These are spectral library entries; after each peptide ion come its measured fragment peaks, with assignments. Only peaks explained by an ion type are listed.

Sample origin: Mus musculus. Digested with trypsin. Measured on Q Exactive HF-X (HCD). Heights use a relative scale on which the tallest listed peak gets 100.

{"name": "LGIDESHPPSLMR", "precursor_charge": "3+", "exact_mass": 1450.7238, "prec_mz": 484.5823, "mz": [110.072, 143.118, 171.113, 175.119, 350.694, 399.223, 527.262, 584.773, 603.330, 669.827, 700.381, 837.449, 924.476, 1168.547], "h": [47, 32, 22, 45, 15, 4, 6, 20, 17, 27, 100, 7, 6, 3], "ion": ["H immonium", "a2", "b2", "y1", "y6++", "b4", "y9++", "y10++", "y5", "y12++", "y6", "y7", "y8", "y10"]}
Assignment confidence: near certain

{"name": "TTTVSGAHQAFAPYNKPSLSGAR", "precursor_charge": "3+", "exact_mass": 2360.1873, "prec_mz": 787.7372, "mz": [175.105, 175.118, 185.092, 203.103, 243.145, 286.140, 375.167, 385.209, 503.260, 590.326, 595.319, 687.378, 815.474, 872.449, 929.523, 936.473, 979.992, 1030.027, 1080.051, 1080.553, 1101.534, 1172.572, 1189.630, 1260.666, 1478.787], "h": [7, 15, 10, 11, 9, 22, 7, 6, 8, 6, 20, 100, 9, 10, 12, 11, 27, 10, 11, 16, 10, 28, 25, 7, 5], "ion": ["a2", "y1", "b2-H2O", "b2", "y5-H2O++", "b3-H2O", "int. PYN", "b4-H2O", "int. PYNK", "y6", "y11++", "y7", "y8", "y16++", "y9", "y18++", "y19++", "b20++", "y21++", "y21++ isotope", "b11", "b12", "y11", "y12", "y14"]}
Assignment confidence: near certain